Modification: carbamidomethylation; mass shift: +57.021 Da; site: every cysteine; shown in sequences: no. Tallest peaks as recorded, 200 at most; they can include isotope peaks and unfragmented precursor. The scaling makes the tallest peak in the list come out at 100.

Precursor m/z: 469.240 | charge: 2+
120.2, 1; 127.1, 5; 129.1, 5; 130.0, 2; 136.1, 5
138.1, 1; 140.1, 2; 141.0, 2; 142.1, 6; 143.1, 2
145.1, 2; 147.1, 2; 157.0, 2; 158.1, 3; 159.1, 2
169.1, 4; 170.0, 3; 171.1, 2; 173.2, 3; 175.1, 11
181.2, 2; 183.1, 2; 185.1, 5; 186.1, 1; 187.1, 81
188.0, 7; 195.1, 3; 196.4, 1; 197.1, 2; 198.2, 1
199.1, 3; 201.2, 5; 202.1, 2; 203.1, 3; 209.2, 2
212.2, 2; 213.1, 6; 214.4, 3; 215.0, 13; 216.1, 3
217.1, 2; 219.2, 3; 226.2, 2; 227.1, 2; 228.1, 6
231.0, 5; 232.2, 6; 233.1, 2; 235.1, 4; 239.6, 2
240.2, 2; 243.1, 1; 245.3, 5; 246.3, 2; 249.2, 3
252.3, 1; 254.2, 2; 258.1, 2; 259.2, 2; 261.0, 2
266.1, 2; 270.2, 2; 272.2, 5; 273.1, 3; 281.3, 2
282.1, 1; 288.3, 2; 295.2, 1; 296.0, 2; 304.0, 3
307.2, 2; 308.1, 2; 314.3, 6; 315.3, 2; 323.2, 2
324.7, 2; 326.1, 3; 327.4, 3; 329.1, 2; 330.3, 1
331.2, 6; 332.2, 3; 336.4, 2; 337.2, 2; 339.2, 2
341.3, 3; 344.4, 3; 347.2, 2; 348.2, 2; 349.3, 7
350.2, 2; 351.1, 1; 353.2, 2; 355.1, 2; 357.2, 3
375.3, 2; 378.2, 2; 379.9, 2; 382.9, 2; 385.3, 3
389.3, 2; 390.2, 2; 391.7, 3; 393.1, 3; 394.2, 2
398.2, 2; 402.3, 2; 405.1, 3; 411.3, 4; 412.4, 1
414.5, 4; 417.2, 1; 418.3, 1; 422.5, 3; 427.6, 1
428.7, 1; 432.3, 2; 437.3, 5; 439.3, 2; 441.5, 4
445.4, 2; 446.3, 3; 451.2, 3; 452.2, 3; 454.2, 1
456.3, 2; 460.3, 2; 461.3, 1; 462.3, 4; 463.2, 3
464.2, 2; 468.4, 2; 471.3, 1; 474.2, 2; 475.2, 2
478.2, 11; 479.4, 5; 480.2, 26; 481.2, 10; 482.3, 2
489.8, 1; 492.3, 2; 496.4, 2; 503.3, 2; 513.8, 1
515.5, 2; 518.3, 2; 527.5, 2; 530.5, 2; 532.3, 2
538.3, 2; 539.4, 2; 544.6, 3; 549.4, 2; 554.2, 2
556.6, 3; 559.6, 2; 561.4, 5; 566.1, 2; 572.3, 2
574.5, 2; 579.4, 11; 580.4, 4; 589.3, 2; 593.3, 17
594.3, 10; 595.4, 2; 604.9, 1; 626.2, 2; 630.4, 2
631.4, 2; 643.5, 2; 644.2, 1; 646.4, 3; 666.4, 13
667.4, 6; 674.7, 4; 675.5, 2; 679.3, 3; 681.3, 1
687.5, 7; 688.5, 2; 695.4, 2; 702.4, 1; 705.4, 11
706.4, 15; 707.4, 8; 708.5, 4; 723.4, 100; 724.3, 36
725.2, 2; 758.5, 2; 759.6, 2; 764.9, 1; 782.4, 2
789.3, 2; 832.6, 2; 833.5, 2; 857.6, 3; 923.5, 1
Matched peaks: y1 = 175.1, y2 = 232.2, y4 = 478.2, y5 = 579.4, y6 = 666.4, y7 = 723.4, b2 = 215.0, b3 = 272.2, b7 = 706.4, y5-H2O = 561.4, y7-H2O = 705.4, b2-H2O = 197.1, a2 = 187.1, y4 isotope = 479.4, y5 isotope = 580.4, y6 isotope = 667.4, b7 isotope = 707.4, y7 isotope = 724.3
Top candidate: DVGSTFVGR
Estimated confidence: very high, 99%
Calculated mass: 936.4665 Da
Order not fixed by the main ion series: D1-V2, F6-V7

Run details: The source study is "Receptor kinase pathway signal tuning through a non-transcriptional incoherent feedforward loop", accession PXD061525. Source organism: Arabidopsis thaliana. Recorded for this sample: treatment: CLE45 peptide; material: roots; dose: 20 nM; time: 3 h treatment; extract: anti-GFP immunoprecipitate, gel lane 15-250 kDa. Protein cleavage by trypsin. Mass spectrometer used: Orbitrap Fusion. Fragment m/z values are accurate only to about 0.5.